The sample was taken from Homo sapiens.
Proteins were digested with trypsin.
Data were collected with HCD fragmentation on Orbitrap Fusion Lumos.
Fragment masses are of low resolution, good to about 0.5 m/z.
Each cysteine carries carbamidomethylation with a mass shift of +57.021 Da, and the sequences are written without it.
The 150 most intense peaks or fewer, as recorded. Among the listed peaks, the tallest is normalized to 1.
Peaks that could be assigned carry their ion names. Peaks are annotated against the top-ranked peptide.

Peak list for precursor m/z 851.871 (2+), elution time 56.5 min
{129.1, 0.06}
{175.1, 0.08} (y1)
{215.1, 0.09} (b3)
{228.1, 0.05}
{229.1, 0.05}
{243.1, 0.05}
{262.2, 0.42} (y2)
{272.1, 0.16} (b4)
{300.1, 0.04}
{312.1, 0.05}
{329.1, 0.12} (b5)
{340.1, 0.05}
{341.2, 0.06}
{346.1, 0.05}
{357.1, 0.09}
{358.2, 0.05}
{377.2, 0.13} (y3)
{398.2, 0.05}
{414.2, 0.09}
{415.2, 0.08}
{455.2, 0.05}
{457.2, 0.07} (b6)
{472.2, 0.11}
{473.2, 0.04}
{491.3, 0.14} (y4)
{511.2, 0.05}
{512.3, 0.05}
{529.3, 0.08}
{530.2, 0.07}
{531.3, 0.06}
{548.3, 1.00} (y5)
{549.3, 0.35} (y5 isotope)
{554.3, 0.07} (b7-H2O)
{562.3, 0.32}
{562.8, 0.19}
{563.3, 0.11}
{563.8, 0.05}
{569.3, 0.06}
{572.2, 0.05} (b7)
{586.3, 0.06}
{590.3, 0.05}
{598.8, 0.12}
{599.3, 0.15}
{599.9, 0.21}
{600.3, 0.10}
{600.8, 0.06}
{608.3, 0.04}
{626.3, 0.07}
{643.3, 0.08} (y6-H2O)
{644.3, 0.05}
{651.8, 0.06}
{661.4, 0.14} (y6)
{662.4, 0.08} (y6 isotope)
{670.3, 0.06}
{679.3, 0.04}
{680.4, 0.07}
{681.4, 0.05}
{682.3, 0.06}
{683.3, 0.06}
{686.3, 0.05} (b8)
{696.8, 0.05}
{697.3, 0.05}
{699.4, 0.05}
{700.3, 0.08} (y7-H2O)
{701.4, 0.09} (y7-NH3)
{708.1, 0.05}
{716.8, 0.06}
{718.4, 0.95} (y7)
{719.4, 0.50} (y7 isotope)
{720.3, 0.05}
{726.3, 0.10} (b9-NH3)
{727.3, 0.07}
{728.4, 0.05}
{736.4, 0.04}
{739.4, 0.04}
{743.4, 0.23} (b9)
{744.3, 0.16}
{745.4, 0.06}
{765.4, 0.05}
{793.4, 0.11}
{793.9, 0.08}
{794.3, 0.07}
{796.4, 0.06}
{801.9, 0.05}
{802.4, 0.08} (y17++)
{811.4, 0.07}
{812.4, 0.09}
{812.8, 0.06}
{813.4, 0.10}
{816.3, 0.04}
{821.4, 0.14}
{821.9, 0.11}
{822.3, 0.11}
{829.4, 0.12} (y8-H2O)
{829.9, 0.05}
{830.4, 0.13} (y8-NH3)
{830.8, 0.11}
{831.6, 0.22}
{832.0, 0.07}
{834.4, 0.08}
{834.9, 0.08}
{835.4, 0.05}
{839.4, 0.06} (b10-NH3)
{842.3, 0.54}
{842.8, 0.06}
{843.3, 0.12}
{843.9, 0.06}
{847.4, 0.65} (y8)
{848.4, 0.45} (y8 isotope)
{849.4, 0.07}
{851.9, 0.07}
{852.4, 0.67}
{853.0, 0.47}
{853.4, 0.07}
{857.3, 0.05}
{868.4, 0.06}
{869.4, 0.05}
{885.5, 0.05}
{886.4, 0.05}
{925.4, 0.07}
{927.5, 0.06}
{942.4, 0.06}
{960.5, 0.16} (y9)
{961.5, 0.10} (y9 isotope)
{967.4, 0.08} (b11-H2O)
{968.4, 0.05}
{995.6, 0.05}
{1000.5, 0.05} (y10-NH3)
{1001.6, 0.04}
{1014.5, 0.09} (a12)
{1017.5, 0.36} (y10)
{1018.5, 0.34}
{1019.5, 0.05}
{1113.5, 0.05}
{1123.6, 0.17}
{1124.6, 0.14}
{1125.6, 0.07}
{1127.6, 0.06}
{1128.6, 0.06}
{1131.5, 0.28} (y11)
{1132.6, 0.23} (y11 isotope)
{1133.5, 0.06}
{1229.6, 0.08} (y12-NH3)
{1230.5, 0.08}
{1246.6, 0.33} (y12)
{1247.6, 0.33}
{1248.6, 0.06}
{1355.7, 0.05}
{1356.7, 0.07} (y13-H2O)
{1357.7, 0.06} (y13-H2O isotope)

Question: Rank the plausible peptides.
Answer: [Carbamyl]-GGGGGQDNGLEGLGNDSR 0.85

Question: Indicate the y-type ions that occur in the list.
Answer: y1, y2, y3, y4, y5, y6, y7, y8, y9, y10, y11, y12 and y17.